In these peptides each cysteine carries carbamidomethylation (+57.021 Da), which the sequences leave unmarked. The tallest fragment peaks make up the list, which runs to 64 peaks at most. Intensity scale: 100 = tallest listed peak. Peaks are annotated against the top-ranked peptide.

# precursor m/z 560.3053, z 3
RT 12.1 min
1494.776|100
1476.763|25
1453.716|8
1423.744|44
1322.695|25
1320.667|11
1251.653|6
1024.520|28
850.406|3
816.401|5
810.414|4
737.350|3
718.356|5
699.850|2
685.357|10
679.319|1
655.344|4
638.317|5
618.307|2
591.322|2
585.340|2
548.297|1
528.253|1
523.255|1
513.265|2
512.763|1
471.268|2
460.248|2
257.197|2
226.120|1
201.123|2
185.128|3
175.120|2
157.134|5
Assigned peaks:
175.120 → y1 +R
460.248 → y4 +VAD
685.357 → y6 +PQ
1024.520 → y10
512.763 → y10(2+)
1251.653 → y12 +AR
1322.695 → y13 +A
1423.744 → y14 +T
1494.776 → y15 +A
185.128 → b2 +AL
1476.763 → y15-18
157.134 → a2
226.120 → int QP
513.265 → y10(2+) 13C
Top hit: ALATAARPGGQPQVADR
How sure: very high
Modified residues: none; Elemental formula: C70H119N25O23; Calculated monoisotopic mass: 1677.8911 Da; Share of listed intensity explained: 80%; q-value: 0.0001; Species: Chlamydomonas reinhardtii

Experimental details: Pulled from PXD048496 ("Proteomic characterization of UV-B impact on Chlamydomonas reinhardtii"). The sample is from Chlamydomonas reinhardtii. Sample conditions: material: cells, membrane-enriched pellet; treatment: control (UV-B blocked); time: 16 h; medium: High Salt Medium. Digestion was done with trypsin. Instrument | Q Exactive HF.